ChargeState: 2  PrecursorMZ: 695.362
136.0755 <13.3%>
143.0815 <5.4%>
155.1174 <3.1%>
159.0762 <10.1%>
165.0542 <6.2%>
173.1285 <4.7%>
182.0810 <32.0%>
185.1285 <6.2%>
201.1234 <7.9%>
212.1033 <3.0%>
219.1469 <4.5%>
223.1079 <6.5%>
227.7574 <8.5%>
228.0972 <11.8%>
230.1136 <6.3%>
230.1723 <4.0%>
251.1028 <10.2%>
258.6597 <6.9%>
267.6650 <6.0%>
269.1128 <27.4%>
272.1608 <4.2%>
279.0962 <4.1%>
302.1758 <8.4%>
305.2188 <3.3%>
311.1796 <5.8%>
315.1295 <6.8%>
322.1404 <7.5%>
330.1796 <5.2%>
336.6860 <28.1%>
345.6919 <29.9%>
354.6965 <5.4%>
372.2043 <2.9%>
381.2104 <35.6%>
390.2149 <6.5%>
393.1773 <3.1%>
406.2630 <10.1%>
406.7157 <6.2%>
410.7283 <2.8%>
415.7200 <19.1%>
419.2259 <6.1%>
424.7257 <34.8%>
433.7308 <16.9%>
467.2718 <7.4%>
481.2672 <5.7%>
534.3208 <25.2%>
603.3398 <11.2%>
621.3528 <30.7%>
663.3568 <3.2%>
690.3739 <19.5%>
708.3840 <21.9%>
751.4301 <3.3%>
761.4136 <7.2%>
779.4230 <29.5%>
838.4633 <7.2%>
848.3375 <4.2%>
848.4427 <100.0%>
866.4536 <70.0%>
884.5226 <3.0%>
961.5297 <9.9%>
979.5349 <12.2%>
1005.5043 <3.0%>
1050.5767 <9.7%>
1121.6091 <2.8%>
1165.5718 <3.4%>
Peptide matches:
#1 (tmtpro)-TQSSASLAASY - 0.99
Formula: C53[13C]7H97N13[15N]2O22 | Explained intensity: 62% | Backbone bonds with an ion: 10 of 10 | From protein: RNA-binding protein 14 (RBM14, Q96PK6) | Position in protein: 518-528 | Neutral mass: 1388.709 Da | Peptide ends: one end was not made by the enzyme
Assignments: 182.0810 [y1 +Y]; 269.1128 [y2 +S]; 406.2630 [b1 +(tmtpro)-T]; 534.3208 [b2 +Q]; 621.3528 [b3 +S]; 708.3840 [b4 +S]; 779.4230 [b5 +A]; 866.4536 [b6 +S]; 979.5349 [b7 +L]; 1050.5767 [b8 +A]; 1121.6091 [b9 +A]; 251.1028 [y2-18]; 322.1404 [y3-18]; 393.1773 [y4-18]; 603.3398 [b3-18]; 690.3739 [b4-18]; 761.4136 [b5-18]; 848.4427 [b6-18]; 961.5297 [b7-18]; 751.4301 [a5]; 838.4633 [a6]; 143.0815 [int AA]; 159.0762 [int SA]; 173.1285 [int SL-28]; 185.1285 [int LA]; 201.1234 [int SL]; 212.1033 [int AAS-18]; 230.1136 [int AAS]; 272.1608 [int ASL]; 136.0755 [immonium Y]

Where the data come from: Organism: Homo sapiens. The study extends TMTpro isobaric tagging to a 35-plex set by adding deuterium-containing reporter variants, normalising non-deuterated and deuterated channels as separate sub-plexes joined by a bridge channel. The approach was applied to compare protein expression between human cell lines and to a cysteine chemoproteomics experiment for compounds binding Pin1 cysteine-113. Sample conditions: material: cells. Digestion was done with trypsin. Dissociation method: HCD.